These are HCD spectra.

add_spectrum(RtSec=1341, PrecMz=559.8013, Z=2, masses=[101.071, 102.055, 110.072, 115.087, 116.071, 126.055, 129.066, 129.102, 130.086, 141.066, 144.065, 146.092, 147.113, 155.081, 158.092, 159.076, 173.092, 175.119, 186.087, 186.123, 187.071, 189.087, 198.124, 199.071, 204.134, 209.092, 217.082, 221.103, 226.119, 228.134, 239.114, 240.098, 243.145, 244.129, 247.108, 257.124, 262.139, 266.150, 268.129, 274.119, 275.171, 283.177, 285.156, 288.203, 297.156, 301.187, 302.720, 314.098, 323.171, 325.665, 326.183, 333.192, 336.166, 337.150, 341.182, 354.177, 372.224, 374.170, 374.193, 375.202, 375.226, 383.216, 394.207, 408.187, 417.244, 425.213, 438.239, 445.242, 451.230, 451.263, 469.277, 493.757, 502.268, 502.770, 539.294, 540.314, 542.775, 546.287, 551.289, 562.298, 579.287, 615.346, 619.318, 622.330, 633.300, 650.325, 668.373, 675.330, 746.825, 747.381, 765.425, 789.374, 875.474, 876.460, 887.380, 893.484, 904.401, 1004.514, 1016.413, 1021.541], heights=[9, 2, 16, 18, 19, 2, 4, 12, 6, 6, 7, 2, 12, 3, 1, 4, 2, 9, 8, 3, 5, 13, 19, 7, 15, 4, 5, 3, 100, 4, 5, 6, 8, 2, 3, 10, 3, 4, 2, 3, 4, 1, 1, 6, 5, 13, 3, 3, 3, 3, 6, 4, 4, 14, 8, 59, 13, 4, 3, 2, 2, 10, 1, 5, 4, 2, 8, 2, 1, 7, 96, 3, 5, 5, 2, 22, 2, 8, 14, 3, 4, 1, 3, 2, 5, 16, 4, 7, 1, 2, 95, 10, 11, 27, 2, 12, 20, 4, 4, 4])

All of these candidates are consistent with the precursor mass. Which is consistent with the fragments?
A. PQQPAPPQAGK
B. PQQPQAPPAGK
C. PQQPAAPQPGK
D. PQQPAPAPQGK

Final answer: B, PQQPQAPPAGK. Count of matched b and y ions: 12 for A, 17 for B, 11 for C and 11 for D.

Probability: 0.99
Labelled peaks: imm. Q = 101.071, int(AG) = 129.066, y1-H2O = 129.102, y1-NH3 = 130.086, y1 = 147.113, y2-H2O = 186.123, a2 = 198.124, y2 = 204.134, b2-NH3 = 209.092, b2 = 226.119, int(QQ) = 257.124, int(APP) = 266.150, y3 = 275.171, int(PQA) = 297.156, int(PPAG) = 323.171, a3 = 326.183, b3-H2O = 336.166, b3-NH3 = 337.150, b3 = 354.177, y4 = 372.224, y8++ = 383.216, int(PQAP) = 394.207, int(QPQA) = 425.213, b4 = 451.230, y5 = 469.277, y6 = 540.314, parent-NH3++ = 551.289, int(PQAPPA) = 562.298, b5 = 579.287, a6 = 622.330, b6-NH3 = 633.300, b6 = 650.325, y7 = 668.373, b7 = 747.381, y8 = 765.425, y9-NH3 = 876.460, y9 = 893.484, y10-NH3 = 1004.514, y10 = 1021.541